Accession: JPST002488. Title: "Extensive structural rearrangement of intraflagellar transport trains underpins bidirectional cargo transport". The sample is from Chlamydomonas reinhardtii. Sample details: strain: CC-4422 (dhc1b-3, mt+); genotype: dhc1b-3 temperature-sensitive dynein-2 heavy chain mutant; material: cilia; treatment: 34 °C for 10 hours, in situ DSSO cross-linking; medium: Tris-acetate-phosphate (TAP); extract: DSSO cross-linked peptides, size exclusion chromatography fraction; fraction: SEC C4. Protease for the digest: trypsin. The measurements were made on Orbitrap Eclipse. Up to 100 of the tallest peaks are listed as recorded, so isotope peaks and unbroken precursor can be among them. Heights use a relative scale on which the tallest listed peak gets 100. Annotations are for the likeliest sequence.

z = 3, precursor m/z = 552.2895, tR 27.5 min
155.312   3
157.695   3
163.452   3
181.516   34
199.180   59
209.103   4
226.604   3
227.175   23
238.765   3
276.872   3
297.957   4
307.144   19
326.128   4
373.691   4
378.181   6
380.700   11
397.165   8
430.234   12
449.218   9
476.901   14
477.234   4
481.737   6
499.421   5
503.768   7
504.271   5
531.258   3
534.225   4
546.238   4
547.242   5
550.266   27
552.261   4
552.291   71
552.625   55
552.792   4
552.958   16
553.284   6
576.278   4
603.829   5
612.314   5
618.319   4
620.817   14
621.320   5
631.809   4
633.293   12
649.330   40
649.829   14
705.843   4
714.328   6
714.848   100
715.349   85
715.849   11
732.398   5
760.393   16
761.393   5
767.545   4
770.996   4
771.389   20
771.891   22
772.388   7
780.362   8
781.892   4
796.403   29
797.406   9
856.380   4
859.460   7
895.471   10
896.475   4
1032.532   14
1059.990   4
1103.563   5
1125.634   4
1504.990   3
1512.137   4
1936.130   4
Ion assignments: 714.848 y13 2+ | 715.349 y13 2+ M+1 | 552.291 precursor 3+ | 199.180 a2 | 552.625 precursor 3+ M+1 | 649.330 y6 | 796.403 y7 | 550.266 y5 | 227.175 b2 | 771.891 y14 2+ M+1 | 771.389 y14 2+ | 307.144 y2 | 552.958 precursor 3+ M+2 | 760.393 b7 | 476.901 y13 3+ | 620.817 y11 2+ | 1032.532 y9 | 430.234 b8 2+ | 380.700 b7 2+ | 715.849 y13 2+ M+2 | 895.471 y8 | 797.406 y7 M+1 | 449.218 y4 | 397.165 MGHA internal | 859.460 b8 | 503.768 b9 2+ | 772.388 y14 2+ M+2 | 378.181 y3 | 732.398 a7 | 761.393 b7 M+1 | 504.271 b9 2+ M+1 | 1103.563 y10 | 603.829 b11 2+ | 621.320 y11 2+ M+1 | 896.475 y8 M+1 | 209.103 HA internal | 705.843 y13-H2O 2+ | 326.128 MGH internal | 477.234 y13 3+ M+1
Interpretation: LLMGHAHVFVTAAC[+57.0215]K (confidence 0.99)
Modifications: carbamidomethylation on C14
Precursor mass error: -1.0 ppm
Share of listed intensity explained: 80%
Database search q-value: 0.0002
Neutral mass: 1653.847 Da
Residues the ladder does not order: M3-G4, C14-K15